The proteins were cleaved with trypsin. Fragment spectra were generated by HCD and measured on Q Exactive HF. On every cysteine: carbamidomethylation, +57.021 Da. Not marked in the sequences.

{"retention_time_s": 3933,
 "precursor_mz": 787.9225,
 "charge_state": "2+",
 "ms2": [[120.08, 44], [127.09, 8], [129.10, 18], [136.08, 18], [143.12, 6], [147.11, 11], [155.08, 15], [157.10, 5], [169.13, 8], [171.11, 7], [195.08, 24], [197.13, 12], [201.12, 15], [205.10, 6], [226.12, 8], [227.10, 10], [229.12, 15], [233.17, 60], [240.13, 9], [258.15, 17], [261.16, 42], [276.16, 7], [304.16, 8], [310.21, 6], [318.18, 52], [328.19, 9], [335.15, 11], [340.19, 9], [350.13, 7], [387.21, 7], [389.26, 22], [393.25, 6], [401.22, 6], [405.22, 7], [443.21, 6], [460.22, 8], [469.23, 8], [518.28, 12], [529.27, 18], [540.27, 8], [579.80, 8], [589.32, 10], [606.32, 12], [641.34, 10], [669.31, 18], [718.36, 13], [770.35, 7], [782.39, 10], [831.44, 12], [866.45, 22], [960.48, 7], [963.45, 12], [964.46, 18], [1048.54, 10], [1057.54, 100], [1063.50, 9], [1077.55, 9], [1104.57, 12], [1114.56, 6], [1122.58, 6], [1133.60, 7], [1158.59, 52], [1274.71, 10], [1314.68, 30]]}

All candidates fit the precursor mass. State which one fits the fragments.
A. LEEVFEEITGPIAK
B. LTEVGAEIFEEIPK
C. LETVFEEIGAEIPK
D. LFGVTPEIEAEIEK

Choice D (LFGVTPEIEAEIEK).

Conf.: very high
Explained peaks:
* 120.08 = imm F
* 129.10 = y1-H2O
* 147.11 = y1
* 157.10 = internal GV
* 201.12 = internal VT
* 205.10 = internal FG
* 227.10 = internal PE
* 233.17 = a2
* 258.15 = y2-H2O
* 261.16 = b2
* 276.16 = y2
* 304.16 = internal FGV
* 318.18 = b3
* 340.19 = internal PEI
* 443.21 = internal EIEA
* 518.28 = y4
* 529.27 = y9 2+
* 540.27 = internal PEIEA
* 579.80 = y10 2+
* 589.32 = y5
* 669.31 = internal PEIEAE
* 718.36 = y6
* 831.44 = y7
* 960.48 = y8
* 1158.59 = y10
* 1314.68 = y12